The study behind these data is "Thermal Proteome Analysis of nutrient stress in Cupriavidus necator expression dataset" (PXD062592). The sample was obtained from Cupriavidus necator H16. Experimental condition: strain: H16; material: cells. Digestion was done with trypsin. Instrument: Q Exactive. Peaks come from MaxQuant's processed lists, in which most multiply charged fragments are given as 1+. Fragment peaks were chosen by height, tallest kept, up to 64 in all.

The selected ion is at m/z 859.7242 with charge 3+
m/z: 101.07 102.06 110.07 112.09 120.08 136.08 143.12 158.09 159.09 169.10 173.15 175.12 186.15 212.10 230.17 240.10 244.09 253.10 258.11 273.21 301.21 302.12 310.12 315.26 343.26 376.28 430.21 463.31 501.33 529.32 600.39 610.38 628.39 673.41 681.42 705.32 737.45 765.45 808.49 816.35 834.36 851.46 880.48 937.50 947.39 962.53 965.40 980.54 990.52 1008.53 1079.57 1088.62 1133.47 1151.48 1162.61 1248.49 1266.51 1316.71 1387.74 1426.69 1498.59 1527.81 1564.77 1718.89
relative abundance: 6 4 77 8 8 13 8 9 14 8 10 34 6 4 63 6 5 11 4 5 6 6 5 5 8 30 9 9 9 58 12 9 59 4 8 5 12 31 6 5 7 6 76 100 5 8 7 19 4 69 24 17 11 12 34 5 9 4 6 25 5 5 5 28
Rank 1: (+229.16)-IGEVHDGAATMDWM(+15.99)EQEQER
Reliability: low, 55%
Alternatives: (+229.16)-LGEVHDGAATMDWM(+15.99)EQEQER [low, 45%]
Leucine and isoleucine cannot be told apart here.
Precursor neutral mass: 2576.151 Da
Marked peaks (best match): imm. Q (101.07), imm. E (102.06), imm. H (110.07), imm. R-NH3 (112.09), y1-NH3 (158.09), imm. W (159.09), y1 (175.12), cleaved tag (230.17), internal-EQ-H2O (240.10), internal-DGA (244.09), internal-HD (253.10), internal-EQ (258.11), internal-DW (302.12), internal-HDG (310.12), a1 (315.26), b1 (343.26), a3 (501.33), b3 (529.32), a4 (600.39), b4-H2O (610.38), b4 (628.39), a5 (737.45), b5 (765.45), b6 (880.48), b7 (937.50), y7-H2O (947.39), y7 (965.40), a8 (980.54), b8-H2O (990.52), b8 (1008.53), b9 (1079.57), y8-H2O (1133.47), y8 (1151.48), b10-H2O (1162.61), y9-H2O (1248.49), y9 (1266.51), b12 (1426.69), y11 (1498.59)